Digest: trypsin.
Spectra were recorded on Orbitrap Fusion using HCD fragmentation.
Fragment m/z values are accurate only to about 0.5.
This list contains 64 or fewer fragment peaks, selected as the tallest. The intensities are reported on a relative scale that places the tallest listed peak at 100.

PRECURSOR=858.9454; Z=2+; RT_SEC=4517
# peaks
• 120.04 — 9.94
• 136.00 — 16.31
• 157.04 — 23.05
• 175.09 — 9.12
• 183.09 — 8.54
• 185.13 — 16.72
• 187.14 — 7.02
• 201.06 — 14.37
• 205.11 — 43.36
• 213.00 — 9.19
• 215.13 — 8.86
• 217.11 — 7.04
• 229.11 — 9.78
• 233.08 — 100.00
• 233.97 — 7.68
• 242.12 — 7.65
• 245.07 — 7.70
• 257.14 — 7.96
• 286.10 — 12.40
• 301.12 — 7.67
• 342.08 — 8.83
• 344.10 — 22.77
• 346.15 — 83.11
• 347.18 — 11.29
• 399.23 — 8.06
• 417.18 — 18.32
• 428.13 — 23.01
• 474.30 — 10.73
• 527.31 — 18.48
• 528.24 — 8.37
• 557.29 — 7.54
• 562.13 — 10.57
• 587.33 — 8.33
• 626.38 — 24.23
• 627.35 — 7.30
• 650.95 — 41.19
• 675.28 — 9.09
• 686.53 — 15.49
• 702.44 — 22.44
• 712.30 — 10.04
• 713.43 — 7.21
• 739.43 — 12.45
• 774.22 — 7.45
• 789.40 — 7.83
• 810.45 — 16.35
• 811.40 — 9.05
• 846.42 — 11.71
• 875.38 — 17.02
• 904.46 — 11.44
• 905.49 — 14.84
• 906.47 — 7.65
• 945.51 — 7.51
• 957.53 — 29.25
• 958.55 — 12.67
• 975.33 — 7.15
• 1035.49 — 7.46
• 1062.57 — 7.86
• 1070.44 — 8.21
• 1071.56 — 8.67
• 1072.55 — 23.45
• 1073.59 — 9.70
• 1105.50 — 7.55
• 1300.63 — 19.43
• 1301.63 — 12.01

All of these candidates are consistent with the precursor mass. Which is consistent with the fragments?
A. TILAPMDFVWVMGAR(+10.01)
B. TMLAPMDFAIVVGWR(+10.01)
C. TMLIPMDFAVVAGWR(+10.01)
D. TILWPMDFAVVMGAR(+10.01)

Choose B, TMLAPMDFAIVVGWR(+10.01). Matched b and y ions: 5 for A, 14 for B, 5 for C and 4 for D.

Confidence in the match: high, 99%
Peak annotations:
Imm-F: 120.04
y1: 185.13
a2: 205.11
b2-H2O: 215.13
b2: 233.08
b3: 346.15
b4-H2O: 399.23
b4: 417.18
y3: 428.13
y4: 527.31
y4 iso1: 528.24
y5: 626.38
y11^2: 650.95
y12^2: 686.53
y6: 739.43
y7: 810.45
y7 iso1: 811.40
y8: 957.53
y8 iso1: 958.55
y9: 1072.55
y9 iso1: 1073.59
y11: 1300.63
y11 iso1: 1301.63